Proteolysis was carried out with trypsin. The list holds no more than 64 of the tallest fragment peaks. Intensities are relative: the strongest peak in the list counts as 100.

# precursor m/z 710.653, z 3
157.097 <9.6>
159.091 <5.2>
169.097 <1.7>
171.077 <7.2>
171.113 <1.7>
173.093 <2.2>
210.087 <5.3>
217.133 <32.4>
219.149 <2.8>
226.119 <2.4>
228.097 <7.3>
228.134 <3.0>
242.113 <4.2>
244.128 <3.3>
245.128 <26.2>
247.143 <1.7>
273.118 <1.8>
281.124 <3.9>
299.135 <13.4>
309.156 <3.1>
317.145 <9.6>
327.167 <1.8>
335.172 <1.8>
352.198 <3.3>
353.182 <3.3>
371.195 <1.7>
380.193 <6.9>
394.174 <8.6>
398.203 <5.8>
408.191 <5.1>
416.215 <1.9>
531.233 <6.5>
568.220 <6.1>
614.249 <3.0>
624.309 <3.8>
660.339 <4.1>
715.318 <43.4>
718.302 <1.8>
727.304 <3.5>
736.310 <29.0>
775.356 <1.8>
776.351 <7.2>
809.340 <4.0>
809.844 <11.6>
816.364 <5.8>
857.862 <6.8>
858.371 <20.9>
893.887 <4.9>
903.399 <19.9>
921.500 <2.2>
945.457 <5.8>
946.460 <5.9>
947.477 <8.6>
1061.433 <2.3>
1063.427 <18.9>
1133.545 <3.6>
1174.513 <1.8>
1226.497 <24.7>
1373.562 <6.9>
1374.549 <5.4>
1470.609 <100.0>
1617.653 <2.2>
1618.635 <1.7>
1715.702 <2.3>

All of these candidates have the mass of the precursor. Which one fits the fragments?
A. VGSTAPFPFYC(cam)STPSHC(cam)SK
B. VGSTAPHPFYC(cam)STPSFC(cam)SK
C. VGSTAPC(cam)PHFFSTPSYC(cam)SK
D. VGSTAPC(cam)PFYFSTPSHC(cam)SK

VGSTAPFPFYC(cam)STPSHC(cam)SK (A). The b and y ion matches total 16 for A, 7 for B, 7 for C and 11 for D.

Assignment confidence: 99%
Peak identities:
y3: 394.174
y4: 531.233
y6: 715.318
y7: 816.364
y8: 903.399
y9: 1063.427
y10: 1226.497
y11: 1373.562
y12: 1470.609
y13: 1617.653
y13++: 809.340
y14++: 857.862
b2: 157.097
b3: 244.128
b5: 416.215
b7: 660.339
y12-NH3++: 727.304
b3-H2O: 226.119
b4-H2O: 327.167
b5-H2O: 398.203
internal-AP: 169.097
internal-TA: 173.093
internal-PF-CO: 217.133
internal-PF: 245.128
internal-GSTA: 317.145
internal-PFY: 408.191
internal-PFYC(cam): 568.220